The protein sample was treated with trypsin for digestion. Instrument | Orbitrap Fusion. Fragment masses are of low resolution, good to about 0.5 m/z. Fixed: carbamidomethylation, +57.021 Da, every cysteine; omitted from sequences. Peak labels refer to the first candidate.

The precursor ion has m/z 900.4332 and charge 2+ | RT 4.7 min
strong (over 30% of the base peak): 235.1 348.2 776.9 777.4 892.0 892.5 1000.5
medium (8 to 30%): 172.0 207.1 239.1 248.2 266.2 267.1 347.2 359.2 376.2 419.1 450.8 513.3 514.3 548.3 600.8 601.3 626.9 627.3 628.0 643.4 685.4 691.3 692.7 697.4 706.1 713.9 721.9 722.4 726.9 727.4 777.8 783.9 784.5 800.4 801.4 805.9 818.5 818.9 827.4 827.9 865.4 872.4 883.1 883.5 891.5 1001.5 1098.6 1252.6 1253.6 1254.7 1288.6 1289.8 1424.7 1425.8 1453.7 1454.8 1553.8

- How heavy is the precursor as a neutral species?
  That works out to 1798.852 Da: (m/z − 1.00728) × 2.

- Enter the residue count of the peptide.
  It has 15 residues.

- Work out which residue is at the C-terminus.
  Lysine (K).

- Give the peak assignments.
  - 248.2: y2 +TK
- 376.2: y3 +Q
- 513.3: y4 +H
- 872.4: y7 +TEE
- 1000.5: y8 +K
- 1252.6: y10 +HD
- 626.9: y10^2+
- 691.3: y11^2+ +E
- 726.9: y12^2+ +A
- 235.1: b2 +AY
- 348.2: b3 +I
- 419.1: b4 +A
- 548.3: b5 +E
- 685.4: b6 +H
- 800.4: b7 +D
- 1424.7: b12
- 776.9: b13^2+ +Q
- 827.4: b14^2+ +T
- 359.2: y3-NH3
- 207.1: a2
- 891.5: precursor-H2O^2+
- 514.3: y4 M+1
- 1001.5: y8 M+1
- 1425.8: b12 M+1

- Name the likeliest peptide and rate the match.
  AYIAEHDKTEEHQTK - 99%

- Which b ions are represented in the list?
  b2, b3, b4, b5, b6, b7, b12, b13 and b14.

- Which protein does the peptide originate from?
  Periplasmic ligand-binding sensor protein (Nmar_0363, A9A475), residues 251 to 265.